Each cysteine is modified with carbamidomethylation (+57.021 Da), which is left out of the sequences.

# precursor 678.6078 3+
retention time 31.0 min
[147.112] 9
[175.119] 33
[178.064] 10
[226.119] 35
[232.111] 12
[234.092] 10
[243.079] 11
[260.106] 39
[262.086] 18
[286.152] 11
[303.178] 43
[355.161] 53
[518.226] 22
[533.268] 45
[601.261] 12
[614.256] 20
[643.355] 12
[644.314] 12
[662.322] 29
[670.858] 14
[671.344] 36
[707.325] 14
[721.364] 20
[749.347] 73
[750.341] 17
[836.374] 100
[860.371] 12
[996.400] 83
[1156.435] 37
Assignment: VCPQEYTCCSSETEQR
Estimated confidence: 99%
Mods: only the fixed ones | Chemical formula: C79H124N24O33S3 | Calculated mass: 2032.7925 Da | Mass error: +4.5 ppm | Share of listed intensity explained: 75% | Bond coverage: 9 of 15 | Source protein: Glypican-2 (GPC2, Q8N158) | Position in protein: 61-76 | Protein's organism: Homo sapiens | Observed mass: 2032.802 Da
Fragment assignments: 175.119 y1 | 303.178 y2 | 533.268 y4 | 749.347 y6 | 836.374 y7 | 996.400 y8 | 1156.435 y9 | 260.106 b2 | 614.256 b5 | 286.152 y2-17 | 232.111 a2 | 226.119 internal PQ | 234.092 internal TC-28 | 262.086 internal TC | 355.161 internal PQE | 518.226 internal PQEY

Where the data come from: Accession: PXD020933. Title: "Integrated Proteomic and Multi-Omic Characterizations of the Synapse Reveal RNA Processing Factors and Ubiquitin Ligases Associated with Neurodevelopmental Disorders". Organisms in this study: Homo sapiens and Mus musculus. Sample details: material: fetal cortex; time: third trimester; extract: postsynaptic density fraction. Cleavage enzyme: trypsin. The fragmentation method was HCD, and the measurements were made on Q Exactive.